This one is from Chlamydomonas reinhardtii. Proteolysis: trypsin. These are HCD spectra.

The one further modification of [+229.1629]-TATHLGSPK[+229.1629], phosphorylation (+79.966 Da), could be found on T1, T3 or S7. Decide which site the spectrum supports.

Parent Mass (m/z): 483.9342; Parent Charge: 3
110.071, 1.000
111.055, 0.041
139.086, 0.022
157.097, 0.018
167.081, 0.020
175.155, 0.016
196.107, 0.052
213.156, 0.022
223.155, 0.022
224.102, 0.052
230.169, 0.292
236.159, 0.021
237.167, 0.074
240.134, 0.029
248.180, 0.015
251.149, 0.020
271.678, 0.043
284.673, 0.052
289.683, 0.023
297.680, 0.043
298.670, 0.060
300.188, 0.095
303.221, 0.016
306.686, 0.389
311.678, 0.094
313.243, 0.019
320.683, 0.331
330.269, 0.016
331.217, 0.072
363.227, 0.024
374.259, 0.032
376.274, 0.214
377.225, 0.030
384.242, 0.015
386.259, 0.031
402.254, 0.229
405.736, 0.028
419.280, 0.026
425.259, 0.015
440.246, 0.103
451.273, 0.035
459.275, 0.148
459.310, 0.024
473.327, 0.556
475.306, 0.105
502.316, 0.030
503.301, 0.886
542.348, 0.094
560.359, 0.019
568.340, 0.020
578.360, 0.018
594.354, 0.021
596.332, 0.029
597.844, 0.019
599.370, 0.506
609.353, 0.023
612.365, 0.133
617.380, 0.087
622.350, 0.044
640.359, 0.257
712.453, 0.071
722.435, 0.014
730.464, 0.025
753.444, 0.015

The ion evidence from b4^2+ at 320.683, b3 at 503.301 and b4 at 640.359 matches a modified S7 and not a modification on T3. A fit to b4^2+ at 320.683, b3 at 503.301 and b4 at 640.359 is obtained with S7 and not with T1. Answer: S7 ([+229.1629]-TATHLGS[+79.9663]PK[+229.1629]).

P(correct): 99%
Peaks accounted for: immonium H = 110.071 | int(HL-CO) = 223.155 | cleaved tag = 230.169 | y2^2+ = 237.167 | int(HL) = 251.149 | y3-H3PO4^2+ = 271.678 | y4-H3PO4^2+ = 300.188 | a1 = 303.221 | b4-H2O^2+ = 311.678 | b4^2+ = 320.683 | b1 = 331.217 | a2 = 374.259 | y1 = 376.274 | b5^2+ = 377.225 | b2-H2O = 384.242 | b2 = 402.254 | b6^2+ = 405.736 | y6-H3PO4^2+ = 425.259 | b7-H3PO4^2+ = 440.246 | precursor-H3PO4^3+ = 451.273 | y2 = 473.327 | a3 = 475.306 | b3 = 503.301 | y3-H3PO4 = 542.348 | y4-H3PO4 = 599.370 | a4 = 612.365 | b4-H2O = 622.350 | b4 = 640.359 | y5-H3PO4 = 712.453 | b5 = 753.444